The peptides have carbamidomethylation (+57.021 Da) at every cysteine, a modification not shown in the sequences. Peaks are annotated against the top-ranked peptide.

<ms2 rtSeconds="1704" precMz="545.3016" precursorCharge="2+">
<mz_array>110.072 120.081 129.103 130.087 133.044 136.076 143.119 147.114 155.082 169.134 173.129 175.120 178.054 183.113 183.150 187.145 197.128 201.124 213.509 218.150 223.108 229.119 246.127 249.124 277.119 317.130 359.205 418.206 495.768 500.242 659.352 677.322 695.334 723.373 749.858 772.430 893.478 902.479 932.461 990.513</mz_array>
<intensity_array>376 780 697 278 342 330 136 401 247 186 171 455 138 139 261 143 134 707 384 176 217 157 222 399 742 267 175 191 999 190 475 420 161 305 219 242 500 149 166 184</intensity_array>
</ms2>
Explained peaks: y1-H2O = 129.103; y1-NH3 = 130.087; imm. Y = 136.076; y1 = 147.114; a2 = 169.134; b2 = 197.128; y2-NH3 = 201.124; y2 = 218.150; y9^2 = 495.768; y6 = 723.373; y8 = 893.478; y9 = 990.513
Sequence: VPGIYDQVAK
Conf.: 99%
Calculated monoisotopic mass: 1088.5866 Da
Precursor mass error: +1.9 ppm
Matched intensity: 38%
Bonds covered: 5 of 9
Protein match: Cytosolic non-specific dipeptidase isoform X1 (cndp2, A0AC58HXJ6)
Residues: 259-268
Protein's organism: Danio rerio

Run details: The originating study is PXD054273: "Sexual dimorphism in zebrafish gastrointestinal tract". Source species: Danio rerio. Conditions of this sample: material: gastrointestinal tract. Digestion protease: trypsin. Note that the data were acquired on Q Exactive HF with HCD fragmentation.